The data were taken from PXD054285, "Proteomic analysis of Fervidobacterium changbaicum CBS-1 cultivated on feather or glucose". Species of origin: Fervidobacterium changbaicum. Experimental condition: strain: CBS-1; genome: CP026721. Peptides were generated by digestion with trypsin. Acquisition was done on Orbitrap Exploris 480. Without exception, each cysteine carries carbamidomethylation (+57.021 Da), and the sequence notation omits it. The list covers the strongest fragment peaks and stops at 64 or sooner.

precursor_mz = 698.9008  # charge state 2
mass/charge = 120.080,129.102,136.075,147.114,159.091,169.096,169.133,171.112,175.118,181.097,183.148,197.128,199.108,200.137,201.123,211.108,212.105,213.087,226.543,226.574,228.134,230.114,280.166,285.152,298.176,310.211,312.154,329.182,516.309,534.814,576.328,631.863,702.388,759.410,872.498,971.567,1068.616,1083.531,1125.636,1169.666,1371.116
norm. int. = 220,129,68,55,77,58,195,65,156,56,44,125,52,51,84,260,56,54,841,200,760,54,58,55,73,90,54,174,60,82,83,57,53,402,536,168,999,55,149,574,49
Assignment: VQTPVLGWVIER
Assignment confidence: 99%
Formula: C65H105N17O17; Intensity explained: 71%; Source protein: Reverse gyrase (rgy, A0ABX5QV74); Protein's organism: Fervidobacterium changbaicum; Residues whose order the peaks leave open: V1-Q2, V9-E11
Explained peaks: 159.091 Imm-W; 169.133 internal PV-CO; 171.112 internal LG; 175.118 y_1; 181.097 internal TP-H2O; 197.128 internal PV; 199.108 internal TP; 200.137 a_2; 211.108 b_2-NH3; 228.134 b_2; 230.114 internal QT; 280.166 internal TPV-H2O; 298.176 internal TPV; 310.211 internal PVL; 312.154 b_3-NH3; 329.182 b_3; 516.309 y_4; 534.814 y_9(2+); 576.328 y_10-H2O(2+); 702.388 y_5; 759.410 y_6; 872.498 y_7; 971.567 y_8; 1068.616 y_9; 1169.666 y_10